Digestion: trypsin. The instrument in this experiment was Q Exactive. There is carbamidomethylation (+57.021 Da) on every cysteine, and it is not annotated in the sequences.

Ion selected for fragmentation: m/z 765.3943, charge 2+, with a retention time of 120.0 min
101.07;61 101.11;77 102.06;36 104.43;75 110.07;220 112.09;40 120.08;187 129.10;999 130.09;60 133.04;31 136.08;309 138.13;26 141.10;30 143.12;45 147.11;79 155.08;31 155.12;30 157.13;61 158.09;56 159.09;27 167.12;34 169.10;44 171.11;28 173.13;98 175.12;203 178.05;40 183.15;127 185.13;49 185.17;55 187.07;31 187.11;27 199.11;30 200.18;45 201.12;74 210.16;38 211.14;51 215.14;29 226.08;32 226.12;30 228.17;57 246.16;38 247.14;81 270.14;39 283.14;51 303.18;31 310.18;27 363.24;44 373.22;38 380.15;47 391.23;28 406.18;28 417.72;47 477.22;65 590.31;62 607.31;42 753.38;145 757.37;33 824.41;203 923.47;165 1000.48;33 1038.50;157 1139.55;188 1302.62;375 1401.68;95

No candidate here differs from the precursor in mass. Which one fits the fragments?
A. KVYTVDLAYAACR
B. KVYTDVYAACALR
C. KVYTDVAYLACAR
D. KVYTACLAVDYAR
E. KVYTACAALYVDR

C, peptide KVYTDVAYLACAR.

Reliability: 99%
Assigned peaks:
175.12 → y1 +R
246.16 → y2 +A
406.18 → y3 +C
477.22 → y4 +A
590.31 → y5 +L
753.38 → y6 +Y
824.41 → y7 +A
923.47 → y8 +V
1038.50 → y9 +D
1139.55 → y10 +T
1302.62 → y11 +Y
1401.68 → y12 +V
228.17 → b2 +KV
391.23 → b3 +Y
607.31 → b5 +TD
158.09 → y1-NH3
210.16 → b2-H2O
211.14 → b2-NH3
373.22 → b3-H2O
101.11 → a1
200.18 → a2
363.24 → a3
143.12 → internal VA-CO
157.13 → internal LA-CO
171.11 → internal VA
185.13 → internal LA
380.15 → internal YTD
112.09 → immonium R-NH3
133.04 → immonium C(cam)
136.08 → immonium Y